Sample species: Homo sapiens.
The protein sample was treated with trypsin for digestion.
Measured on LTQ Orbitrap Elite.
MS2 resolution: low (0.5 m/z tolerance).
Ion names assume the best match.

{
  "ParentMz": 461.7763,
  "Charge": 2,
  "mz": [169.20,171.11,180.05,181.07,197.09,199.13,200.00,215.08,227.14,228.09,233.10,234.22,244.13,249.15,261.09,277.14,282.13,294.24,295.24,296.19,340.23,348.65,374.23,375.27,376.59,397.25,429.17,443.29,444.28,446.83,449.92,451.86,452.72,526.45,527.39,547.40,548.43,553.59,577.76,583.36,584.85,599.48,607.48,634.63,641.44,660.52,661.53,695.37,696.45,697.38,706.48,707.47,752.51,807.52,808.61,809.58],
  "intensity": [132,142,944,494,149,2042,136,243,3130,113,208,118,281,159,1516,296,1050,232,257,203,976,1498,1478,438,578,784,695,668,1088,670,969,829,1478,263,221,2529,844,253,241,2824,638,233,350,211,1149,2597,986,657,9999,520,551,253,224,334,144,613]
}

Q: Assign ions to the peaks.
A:
| m/z | ion |
|---|---|
| 199.13 | a2 |
| 227.14 | b2 |
| 282.13 | y2 |
| 340.23 | b3 |
| 348.65 | y5(2+) |
| 397.25 | y3 |
| 452.72 | precursor-18(2+) |
| 526.45 | b4 |
| 583.36 | y4 |
| 641.44 | b5 |
| 696.45 | y5 |
| 697.38 | y5 M+1 |
| 809.58 | y6 |

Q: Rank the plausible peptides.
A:
1. ILLWDTR(+6.02) [almost certain, 99%]

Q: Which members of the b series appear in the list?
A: b2, b3, b4 and b5.

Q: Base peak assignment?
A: Ion y5 is the peak at m/z 696.45: the last 5 residues (LWDTR), charge 1+.

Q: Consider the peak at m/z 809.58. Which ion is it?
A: That peak, m/z 809.58, is y6: the last 6 residues (LLWDTR), charge 1+.